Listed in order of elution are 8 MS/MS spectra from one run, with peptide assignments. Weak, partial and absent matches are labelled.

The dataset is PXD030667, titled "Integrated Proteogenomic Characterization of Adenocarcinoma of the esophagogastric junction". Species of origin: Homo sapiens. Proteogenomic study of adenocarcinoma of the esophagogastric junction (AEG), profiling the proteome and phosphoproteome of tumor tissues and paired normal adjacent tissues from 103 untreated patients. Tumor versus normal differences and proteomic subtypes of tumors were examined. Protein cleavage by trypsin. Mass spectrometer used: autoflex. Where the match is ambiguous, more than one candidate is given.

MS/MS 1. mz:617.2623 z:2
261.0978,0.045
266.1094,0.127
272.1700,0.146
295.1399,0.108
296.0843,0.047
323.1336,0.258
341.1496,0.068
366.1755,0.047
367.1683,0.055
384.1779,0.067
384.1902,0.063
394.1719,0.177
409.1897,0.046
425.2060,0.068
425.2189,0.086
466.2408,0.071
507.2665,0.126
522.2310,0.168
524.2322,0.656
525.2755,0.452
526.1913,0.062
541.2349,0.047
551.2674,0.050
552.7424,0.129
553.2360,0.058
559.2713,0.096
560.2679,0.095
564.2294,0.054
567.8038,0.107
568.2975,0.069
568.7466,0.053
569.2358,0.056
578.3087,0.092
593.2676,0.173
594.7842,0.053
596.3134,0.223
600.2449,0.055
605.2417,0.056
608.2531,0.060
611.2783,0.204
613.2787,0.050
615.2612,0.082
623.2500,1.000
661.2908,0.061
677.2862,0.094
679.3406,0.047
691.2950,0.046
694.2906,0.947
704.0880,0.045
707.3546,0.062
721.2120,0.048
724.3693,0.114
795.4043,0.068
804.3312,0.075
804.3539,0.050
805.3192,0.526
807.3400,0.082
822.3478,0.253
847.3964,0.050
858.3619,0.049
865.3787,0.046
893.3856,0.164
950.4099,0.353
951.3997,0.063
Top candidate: EGPGAQAPSS(ph)PR
Certainty: good
Not ruled out: EGPGAQAPS(ph)SPR - speculative
Molecular formula: C47H77N16O21P; Calculated monoisotopic mass: 1232.5187 Da; Protein match: Alpha-taxilin (TXLNA, P40222); Order taken from the database: P8-S10, P11-R12
Peaks accounted for under the best match:
272.1700: y2
623.2500: y5
694.2906: y6
822.3478: y7
893.3856: y8
950.4099: y9
524.2322: y10^2+
552.7424: y11^2+
341.1496: b4
611.2783: b7
525.2755: y5-H3PO4
605.2417: y5-H2O
596.3134: y6-H3PO4
724.3693: y7-H3PO4
804.3312: y7-H2O
805.3192: y7-NH3
795.4043: y8-H3PO4
266.1094: b3-H2O
323.1336: b4-H2O
394.1719: b5-H2O
522.2310: b6-H2O
593.2676: b7-H2O
691.2950: b8-NH3
608.2531: precursor-H2O^2+

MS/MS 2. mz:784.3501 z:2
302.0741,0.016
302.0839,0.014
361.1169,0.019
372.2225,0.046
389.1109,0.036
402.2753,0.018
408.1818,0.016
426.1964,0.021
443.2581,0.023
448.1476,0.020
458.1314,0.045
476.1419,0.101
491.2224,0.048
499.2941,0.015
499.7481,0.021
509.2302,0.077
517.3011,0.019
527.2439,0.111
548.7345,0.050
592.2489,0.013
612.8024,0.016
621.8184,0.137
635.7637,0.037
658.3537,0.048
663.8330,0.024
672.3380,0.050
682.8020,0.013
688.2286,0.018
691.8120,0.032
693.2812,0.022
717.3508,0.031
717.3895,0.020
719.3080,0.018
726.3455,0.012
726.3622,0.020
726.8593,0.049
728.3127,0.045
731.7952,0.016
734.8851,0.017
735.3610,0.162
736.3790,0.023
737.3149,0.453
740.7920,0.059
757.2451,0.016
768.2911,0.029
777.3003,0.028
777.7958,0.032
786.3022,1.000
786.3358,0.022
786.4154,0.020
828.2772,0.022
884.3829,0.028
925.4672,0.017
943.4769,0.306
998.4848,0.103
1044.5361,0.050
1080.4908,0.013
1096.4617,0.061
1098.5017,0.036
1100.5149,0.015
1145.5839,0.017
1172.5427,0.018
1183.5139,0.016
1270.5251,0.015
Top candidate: GS(ph)TPTTPTSSQAPQK
Certainty: fair
Not ruled out: GST(ph)PTTPTSSQAPQK - speculative
Protein match: Nuclear pore complex protein Nup214 (NUP214, P35658)
Peaks accounted for under the best match:
372.2225: y3
443.2581: y4
658.3537: y6
943.4769: y9
1044.5361: y10
1145.5839: y11
621.8184: y12^2+
672.3380: y13^2+
925.4672: y9-H2O
612.8024: y12-H2O^2+
663.8330: y13-NH3^2+
426.1964: b5-H3PO4
527.2439: b6-H3PO4
1098.5017: b12-H3PO4
735.3610: precursor-H3PO4^2+

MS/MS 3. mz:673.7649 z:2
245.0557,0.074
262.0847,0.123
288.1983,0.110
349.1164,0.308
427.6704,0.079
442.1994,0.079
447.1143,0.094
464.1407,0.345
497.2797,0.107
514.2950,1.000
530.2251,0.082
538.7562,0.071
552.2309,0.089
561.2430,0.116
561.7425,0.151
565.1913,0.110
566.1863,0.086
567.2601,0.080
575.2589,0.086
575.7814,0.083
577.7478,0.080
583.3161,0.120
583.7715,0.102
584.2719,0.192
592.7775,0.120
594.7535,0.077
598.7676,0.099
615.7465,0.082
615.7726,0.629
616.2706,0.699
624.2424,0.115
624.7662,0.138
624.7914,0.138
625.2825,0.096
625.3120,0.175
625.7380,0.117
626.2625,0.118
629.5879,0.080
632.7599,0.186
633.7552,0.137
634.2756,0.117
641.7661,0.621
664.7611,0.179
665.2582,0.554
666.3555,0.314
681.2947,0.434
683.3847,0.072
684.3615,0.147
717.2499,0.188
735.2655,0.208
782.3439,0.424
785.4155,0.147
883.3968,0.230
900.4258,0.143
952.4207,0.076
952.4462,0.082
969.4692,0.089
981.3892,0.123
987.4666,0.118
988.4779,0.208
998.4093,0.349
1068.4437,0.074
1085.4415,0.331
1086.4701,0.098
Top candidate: M(ox)NSDTTS(ph)PELR
Certainty: firm
Molecular formula: C49H84N15O25PS; Calculated monoisotopic mass: 1345.5221 Da; Protein match: Paired amphipathic helix protein Sin3a (SIN3A, Q96ST3); Order taken from the database: M1-N2, P8-E9, L10-R11
Peaks accounted for:
288.1983: y2
514.2950: y4
681.2947: y5
782.3439: y6
883.3968: y7
442.1994: y7^2+
998.4093: y8
1085.4415: y9
262.0847: b2
349.1164: b3
464.1407: b4
565.1913: b5
497.2797: y4-NH3
583.3161: y5-H3PO4
684.3615: y6-H3PO4
785.4155: y7-H3PO4
900.4258: y8-H3PO4
981.3892: y8-NH3
987.4666: y9-H3PO4
245.0557: b2-NH3
447.1143: b4-NH3
735.2655: b7-H3PO4
641.7661: precursor-CH4SO^2+
664.7611: precursor-H2O^2+
665.2582: precursor-NH3^2+

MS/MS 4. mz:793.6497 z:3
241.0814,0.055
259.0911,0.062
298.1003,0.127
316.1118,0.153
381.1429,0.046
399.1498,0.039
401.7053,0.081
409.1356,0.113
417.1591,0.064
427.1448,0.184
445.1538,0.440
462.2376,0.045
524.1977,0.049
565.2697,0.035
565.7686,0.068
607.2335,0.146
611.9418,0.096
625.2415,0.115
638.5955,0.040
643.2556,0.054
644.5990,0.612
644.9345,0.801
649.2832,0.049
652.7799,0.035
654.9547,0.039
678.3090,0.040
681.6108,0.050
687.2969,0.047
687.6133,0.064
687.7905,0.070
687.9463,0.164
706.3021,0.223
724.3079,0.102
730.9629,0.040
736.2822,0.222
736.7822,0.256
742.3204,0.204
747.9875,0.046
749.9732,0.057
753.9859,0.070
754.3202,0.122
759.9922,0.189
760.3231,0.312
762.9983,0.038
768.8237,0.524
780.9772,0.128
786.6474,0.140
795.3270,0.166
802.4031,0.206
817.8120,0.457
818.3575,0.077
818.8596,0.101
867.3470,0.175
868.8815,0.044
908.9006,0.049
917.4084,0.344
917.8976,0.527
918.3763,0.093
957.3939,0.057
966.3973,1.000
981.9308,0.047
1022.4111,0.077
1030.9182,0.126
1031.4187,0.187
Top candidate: unknown

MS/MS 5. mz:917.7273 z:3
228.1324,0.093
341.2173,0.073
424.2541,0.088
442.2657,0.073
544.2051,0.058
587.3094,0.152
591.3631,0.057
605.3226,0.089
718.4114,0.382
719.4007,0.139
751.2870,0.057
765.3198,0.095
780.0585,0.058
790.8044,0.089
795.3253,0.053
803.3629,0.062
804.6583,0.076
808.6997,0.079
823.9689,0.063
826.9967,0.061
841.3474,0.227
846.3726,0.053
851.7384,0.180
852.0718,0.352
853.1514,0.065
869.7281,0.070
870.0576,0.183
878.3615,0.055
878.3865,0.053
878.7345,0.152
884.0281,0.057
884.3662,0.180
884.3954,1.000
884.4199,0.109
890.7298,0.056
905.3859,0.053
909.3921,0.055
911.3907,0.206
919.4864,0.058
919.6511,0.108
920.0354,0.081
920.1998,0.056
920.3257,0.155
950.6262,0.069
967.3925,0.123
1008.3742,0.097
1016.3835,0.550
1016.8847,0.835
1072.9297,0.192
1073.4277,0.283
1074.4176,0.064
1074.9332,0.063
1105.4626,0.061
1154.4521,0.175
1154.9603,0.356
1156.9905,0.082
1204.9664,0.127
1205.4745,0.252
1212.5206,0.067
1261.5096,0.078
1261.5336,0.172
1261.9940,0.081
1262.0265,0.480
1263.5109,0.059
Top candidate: VQLTYLPHGC(cam)PKTS(ph)SEEEDS(ph)RR isolated at M+2
Certainty: tentative
Not ruled out: VQLTYLPHGC(cam)PKTS(ph)S(ph)EEEDSRR isolated at M+2 - speculative; VQLTYLPHGC(cam)PKT(ph)SSEEEDS(ph)RR isolated at M+2 - speculative; VQLTYLPHGC(cam)PKTSS(ph)EEEDS(ph)RR isolated at M+2 - speculative
Protein match: Inositol hexakisphosphate and diphosphoinositol-pentakisphosphate kinase 2 (PPIP5K2, O43314)
Peaks accounted for under the best match:
544.2051: y8^2+
790.8044: y12^2+
1016.3835: y16^2+
1072.9297: y17^2+
1154.4521: y18^2+
1204.9664: y19^2+
1261.5336: y20^2+
841.3474: y20^3+
228.1324: b2
341.2173: b3
442.2657: b4
605.3226: b5
718.4114: b6
967.3925: y16-H3PO4^2+
1105.4626: y18-H3PO4^2+
1212.5206: y20-H3PO4^2+
424.2541: b4-H2O
587.3094: b5-H2O
884.3954: precursor-H3PO4^3+
911.3907: precursor-NH3^3+
1016.8847: y16^2+ M+1
1073.4277: y17^2+ M+1
1154.9603: y18^2+ M+1
1205.4745: y19^2+ M+1
1262.0265: y20^2+ M+1

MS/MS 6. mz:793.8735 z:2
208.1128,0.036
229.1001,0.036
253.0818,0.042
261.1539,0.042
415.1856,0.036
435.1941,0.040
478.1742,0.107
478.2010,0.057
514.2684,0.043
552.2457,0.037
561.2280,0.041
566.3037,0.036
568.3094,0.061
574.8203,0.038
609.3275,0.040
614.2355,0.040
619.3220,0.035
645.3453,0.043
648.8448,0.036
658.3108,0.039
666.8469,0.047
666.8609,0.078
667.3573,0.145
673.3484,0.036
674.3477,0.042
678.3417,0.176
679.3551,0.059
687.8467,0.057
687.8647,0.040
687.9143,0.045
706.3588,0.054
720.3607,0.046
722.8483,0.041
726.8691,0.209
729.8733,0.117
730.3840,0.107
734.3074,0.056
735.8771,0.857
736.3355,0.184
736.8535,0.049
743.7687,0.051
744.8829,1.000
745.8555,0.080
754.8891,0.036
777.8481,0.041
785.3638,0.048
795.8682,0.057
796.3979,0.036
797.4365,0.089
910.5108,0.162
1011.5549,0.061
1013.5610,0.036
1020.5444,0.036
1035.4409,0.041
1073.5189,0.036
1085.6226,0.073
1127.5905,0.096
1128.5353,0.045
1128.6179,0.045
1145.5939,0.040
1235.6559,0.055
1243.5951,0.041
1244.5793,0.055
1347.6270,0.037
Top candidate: S(ph)SPSHTISRPIPMP
Certainty: tentative
Not ruled out: SS(ph)PSHTISRPIPMP - speculative
Protein match: Dystrobrevin alpha (DTNA, Q9Y4J8)
Peaks accounted for under the best match:
797.4365: y7
910.5108: y8
1011.5549: y9
574.8203: y10^2+
1235.6559: y11
666.8609: y12^2+
1243.5951: b11
736.3355: b13^2+
229.1001: y2-H2O
566.3037: y10-NH3^2+
609.3275: y11-H2O^2+
478.2010: b5-H3PO4
1145.5939: b11-H3PO4
744.8829: precursor-H3PO4^2+
785.3638: precursor-NH3^2+

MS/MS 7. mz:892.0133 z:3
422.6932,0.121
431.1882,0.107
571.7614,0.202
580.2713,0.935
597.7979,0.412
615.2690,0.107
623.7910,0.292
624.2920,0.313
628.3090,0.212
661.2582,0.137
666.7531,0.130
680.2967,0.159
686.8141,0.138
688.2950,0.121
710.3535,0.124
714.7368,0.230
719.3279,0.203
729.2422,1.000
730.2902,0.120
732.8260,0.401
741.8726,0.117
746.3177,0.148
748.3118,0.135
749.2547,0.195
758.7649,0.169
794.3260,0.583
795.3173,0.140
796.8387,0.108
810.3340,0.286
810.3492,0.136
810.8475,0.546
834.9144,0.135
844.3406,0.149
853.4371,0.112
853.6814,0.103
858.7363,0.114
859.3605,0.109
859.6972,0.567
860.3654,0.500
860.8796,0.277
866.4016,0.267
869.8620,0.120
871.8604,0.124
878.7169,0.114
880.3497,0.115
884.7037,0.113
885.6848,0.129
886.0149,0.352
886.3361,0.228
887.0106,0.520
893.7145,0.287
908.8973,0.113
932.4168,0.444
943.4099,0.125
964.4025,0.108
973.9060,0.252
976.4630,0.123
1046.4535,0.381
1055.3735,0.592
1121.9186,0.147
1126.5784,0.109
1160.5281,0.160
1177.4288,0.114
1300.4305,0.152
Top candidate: REMDESLANLSEDEYYS(ph)EEER
Certainty: good
Molecular formula: C106H161N28O49PS; Calculated monoisotopic mass: 2673.0426 Da; Protein match: Lysine-specific histone demethylase 1A (KDM1A, O60341); Order taken from the database: R1-E5, S6-L7, E12-E14, S17-R21
Peaks accounted for:
729.2422: y5
1055.3735: y7
714.7368: y10^2+
661.2582: b5
431.1882: b7^2+
932.4168: b8
1046.4535: b9
580.2713: b10^2+
623.7910: b11^2+
810.3492: b14^2+
794.3260: y6-H3PO4
749.2547: y11-H2O^2+
730.2902: b6-H2O
844.3406: b7-NH3
571.7614: b10-NH3^2+
615.2690: b11-NH3^2+
964.4025: b16-H2O^2+
1177.4288: b19-NH3^2+
859.3605: precursor-H3PO4^3+
886.0149: precursor-H2O^3+
886.3361: precursor-NH3^3+
624.2920: b11^2+ M+1

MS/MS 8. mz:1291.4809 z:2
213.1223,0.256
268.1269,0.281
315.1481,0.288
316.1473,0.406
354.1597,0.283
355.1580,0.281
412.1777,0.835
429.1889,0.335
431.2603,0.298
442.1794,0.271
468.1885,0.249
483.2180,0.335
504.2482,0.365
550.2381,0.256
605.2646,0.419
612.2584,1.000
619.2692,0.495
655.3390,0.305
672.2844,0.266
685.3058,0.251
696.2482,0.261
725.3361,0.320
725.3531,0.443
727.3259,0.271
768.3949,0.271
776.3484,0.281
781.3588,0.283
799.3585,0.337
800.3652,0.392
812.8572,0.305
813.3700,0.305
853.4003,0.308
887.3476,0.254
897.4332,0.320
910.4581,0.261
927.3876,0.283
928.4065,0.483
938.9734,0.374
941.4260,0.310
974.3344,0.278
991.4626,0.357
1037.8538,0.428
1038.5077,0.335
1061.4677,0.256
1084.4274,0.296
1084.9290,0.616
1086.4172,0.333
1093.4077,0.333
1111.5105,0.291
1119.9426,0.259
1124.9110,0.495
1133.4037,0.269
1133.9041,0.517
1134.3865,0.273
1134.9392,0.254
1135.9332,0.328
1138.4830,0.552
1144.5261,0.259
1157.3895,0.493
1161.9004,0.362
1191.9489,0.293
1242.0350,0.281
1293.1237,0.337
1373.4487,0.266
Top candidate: DVTPGDAAAELAT(ph)DGDS(ph)DTDEEAR isolated at M+1
Certainty: tentative
Not ruled out: DVTPGDAAAELATDGDS(ph)DT(ph)DEEAR isolated at M+1 - speculative
Peaks accounted for under the best match:
504.2482: y4
619.2692: y5
1133.4037: y21^2+
316.1473: b3
727.3259: b8
927.3876: b10
1111.5105: b12
1084.4274: y21-H3PO4^2+
1124.9110: y21-NH3^2+
1134.9392: y22-H3PO4^2+
1084.9290: y21-H3PO4^2+ M+1
1133.9041: y21^2+ M+1